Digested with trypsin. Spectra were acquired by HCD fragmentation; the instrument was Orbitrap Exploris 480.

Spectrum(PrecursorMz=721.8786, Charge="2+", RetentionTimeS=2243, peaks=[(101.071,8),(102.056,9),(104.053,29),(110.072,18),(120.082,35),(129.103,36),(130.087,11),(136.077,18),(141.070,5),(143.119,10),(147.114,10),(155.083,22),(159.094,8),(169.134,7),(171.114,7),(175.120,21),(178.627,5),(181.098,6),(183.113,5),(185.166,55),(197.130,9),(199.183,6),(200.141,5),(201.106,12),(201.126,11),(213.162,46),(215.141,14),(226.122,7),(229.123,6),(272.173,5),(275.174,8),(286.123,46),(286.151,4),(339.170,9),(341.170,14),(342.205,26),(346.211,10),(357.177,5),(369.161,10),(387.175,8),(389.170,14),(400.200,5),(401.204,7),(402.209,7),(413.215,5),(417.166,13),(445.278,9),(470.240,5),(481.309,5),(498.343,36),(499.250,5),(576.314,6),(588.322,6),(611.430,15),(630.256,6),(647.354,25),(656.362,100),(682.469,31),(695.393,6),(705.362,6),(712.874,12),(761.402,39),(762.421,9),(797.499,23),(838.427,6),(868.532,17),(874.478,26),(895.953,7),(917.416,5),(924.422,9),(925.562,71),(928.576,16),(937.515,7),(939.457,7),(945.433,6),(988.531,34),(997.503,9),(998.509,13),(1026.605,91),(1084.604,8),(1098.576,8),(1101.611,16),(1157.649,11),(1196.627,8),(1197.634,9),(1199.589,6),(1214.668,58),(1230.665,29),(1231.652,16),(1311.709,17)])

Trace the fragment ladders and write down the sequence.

Since the precursor at m/z 721.8786 has charge 2+, its neutral mass is 1441.743 Da.

The y series goes from the C-terminus, and its starting value is water plus a proton (19.018):
y1 175.120: +156.102 = R
y ion 498.343: +323.223 = a gap that this step does not resolve
y ion 611.430: +113.087 = L/I
y ion 682.469: +71.039 = A
y ion 797.499: +115.030 = D
y ion 868.532: +71.033 = A
y ion 925.562: +57.030 = G
y ion 1026.605: +101.043 = T
y ion 1157.649: +131.044 = M
y ion 1214.668: +57.019 = G
y ion 1311.709: +97.041 = P
Last y -> MH+ (whole peptide): 131.04 = M

Reading from the N-terminal end, the b series starts at a proton (1.007):
b ion 286.123: +285.116 = a gap that this step does not resolve
b ion 417.166: +131.043 = M
b ion 945.433: +528.267 = a gap that this step does not resolve

Reading, N- to C-terminus: MPGMTGADAL<gap 323.223>R (unresolved stretches are given as masses). L stands for leucine or isoleucine, which have the same mass.

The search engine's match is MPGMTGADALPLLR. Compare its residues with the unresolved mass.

The gap of 323.223 is PLL, calculated 323.221.
Whole peptide: calculated 1441.742 Da, measured 1441.743.

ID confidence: 90%
Marked peaks: 104.053: immonium M, 155.083: PG internal, 175.120: y1, 201.106: a2, 286.123: b3, 387.175: PGMT internal, 389.170: a4, 417.166: b4, 481.309: y4-NH3, 498.343: y4, 611.430: y5, 647.354: y13-H2O^2+, 656.362: y13^2+, 682.469: y6, 712.874: p-H2O^2+, 797.499: y7, 868.532: y8, 925.562: y9, 945.433: b10, 1026.605: y10, 1157.649: y11, 1197.634: y12-NH3, 1214.668: y12, 1311.709: y13
Likely co-fragmented peptide: LVELNINAMVAGAK, 2+, precursor 721.91. Ions: 147.114: y1, 213.162: b2, 275.174: y3, 342.205: b3, 346.211: y4, 445.278: y5, 761.402: y8, 988.531: y10, 1230.665: y12